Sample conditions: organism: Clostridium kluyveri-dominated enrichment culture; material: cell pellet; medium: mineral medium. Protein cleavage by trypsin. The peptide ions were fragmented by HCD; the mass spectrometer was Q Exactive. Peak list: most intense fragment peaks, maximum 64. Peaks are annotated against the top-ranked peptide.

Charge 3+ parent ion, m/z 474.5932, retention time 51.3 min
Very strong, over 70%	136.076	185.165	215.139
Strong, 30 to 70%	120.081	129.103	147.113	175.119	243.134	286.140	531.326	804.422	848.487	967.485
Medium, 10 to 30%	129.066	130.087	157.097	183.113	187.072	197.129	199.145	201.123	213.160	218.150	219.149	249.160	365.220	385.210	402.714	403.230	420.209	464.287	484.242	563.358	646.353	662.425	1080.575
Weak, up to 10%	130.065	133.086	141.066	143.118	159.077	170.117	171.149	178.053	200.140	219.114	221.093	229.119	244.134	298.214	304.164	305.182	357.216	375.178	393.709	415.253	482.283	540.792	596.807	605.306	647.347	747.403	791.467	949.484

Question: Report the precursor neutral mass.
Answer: Subtract 1.00728 from the m/z and multiply the result by 3: 1420.758 Da.

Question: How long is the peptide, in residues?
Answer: The peptide has 12 residues.

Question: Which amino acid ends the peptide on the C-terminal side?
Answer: Arginine (R).

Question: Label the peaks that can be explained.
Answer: 175.119 is y(1) +R; 304.164 is y(2) +E; 403.230 is y(3) +V; 531.326 is y(4) +K; 646.353 is y(5) +D; 747.403 is y(6) +T; 804.422 is y(7) +G; 402.714 is y(7)(2+); 967.485 is y(8) +Y; 484.242 is y(8)(2+); 1080.575 is y(9) +I; 540.792 is y(9)(2+); 605.306 is y(10)(2+) +E; 213.160 is b(2) +VL; 393.709 is y(7)-H2O(2+); 949.484 is y(8)-H2O; 596.807 is y(10)-NH3(2+); 185.165 is a(2); 141.066 is int(GT-H2O); 159.077 is int(GT); 201.123 is int(VE-CO); 215.139 is int(LE-CO); 221.093 is int(YG); 229.119 is int(VE); 243.134 is int(LE); 357.216 is int(KVE); 136.076 is imm Y

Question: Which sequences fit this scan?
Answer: VLEIYGTDKVER (very strong)

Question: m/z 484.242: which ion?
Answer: m/z 484.242 is assigned as y(8)(2+), that is, the last 8 residues (YGTDKVER), charge 2+.

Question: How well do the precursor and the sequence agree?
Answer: The calculated m/z equals 474.5927; accordingly, the error equals +1.1 ppm.